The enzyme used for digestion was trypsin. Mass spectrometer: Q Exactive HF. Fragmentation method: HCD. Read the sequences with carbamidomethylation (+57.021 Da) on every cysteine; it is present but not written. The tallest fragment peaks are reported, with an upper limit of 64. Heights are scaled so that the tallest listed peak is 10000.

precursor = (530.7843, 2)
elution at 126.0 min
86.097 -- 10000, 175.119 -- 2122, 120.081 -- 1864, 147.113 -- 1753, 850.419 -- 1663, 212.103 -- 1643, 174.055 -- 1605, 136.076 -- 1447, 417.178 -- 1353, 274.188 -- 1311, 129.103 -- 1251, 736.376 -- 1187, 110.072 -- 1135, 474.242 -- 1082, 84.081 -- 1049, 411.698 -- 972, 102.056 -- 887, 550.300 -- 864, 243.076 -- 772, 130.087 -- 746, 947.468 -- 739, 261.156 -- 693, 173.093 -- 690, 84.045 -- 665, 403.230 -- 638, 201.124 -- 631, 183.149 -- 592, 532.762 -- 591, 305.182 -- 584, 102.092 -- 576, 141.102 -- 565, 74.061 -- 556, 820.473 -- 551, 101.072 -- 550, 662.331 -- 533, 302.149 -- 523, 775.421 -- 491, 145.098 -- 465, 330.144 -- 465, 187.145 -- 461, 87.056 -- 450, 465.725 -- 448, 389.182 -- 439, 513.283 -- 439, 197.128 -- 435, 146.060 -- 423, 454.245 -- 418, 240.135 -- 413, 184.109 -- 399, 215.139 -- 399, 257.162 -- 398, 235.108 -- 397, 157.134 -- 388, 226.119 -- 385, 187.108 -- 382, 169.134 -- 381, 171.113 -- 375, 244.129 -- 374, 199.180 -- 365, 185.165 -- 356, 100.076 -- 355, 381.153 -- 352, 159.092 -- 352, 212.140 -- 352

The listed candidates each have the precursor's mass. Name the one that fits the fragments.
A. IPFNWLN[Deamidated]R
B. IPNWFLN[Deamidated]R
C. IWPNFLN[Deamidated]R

Option B, IPNWFLN[Deamidated]R. Series b and y, matched ions: 5 for A, 7 for B and 5 for C.

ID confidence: almost certain, 98%
Annotation: 86.097 immonium L/I | 175.119 y1 | 120.081 immonium F | 850.419 y6 | 736.376 y5 | 474.242 y7 2+ | 550.300 y4 | 947.468 y7 | 403.230 y3 | 183.149 a2 | 87.056 immonium N | 465.725 y7-NH3 2+ | 159.092 immonium W